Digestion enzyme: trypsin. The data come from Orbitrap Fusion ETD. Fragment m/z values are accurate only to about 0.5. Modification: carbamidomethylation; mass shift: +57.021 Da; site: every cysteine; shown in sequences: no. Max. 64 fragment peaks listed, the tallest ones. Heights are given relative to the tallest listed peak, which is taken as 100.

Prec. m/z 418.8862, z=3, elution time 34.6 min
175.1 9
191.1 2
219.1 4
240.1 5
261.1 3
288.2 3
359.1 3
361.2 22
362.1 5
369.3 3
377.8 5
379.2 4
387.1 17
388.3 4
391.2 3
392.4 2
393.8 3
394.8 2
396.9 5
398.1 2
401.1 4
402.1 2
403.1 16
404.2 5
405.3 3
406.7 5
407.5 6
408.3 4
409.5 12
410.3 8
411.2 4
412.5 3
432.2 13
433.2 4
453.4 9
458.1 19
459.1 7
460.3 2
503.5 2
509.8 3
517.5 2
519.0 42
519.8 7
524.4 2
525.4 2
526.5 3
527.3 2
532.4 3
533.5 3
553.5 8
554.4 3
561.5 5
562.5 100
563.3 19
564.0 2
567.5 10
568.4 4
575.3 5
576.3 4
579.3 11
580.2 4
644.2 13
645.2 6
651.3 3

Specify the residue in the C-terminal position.
The residue is lysine (K).

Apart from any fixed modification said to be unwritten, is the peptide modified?
No modification to report.

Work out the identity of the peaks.
403.1 [y7++]; 453.4 [y8++ +T]; 519.0 [y9++ +M]; 562.5 [y10++ +S]; 219.1 [b2 +MS]; 651.3 [b6]; 387.1 [y3-NH3]; 553.5 [y10-H2O++]; 388.3 [y3-NH3 isotope]

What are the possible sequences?
MSMTLSSLKEK
Probability correct: 99%

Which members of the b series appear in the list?
b2 and b6.

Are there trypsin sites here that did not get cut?
Total missed: 1 (after K9).

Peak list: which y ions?
y7, y8, y9 and y10.

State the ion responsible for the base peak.
The peak at m/z 562.5 is assigned to y10++, which represents the last 10 residues (SMTLSSLKEK), charge 2+.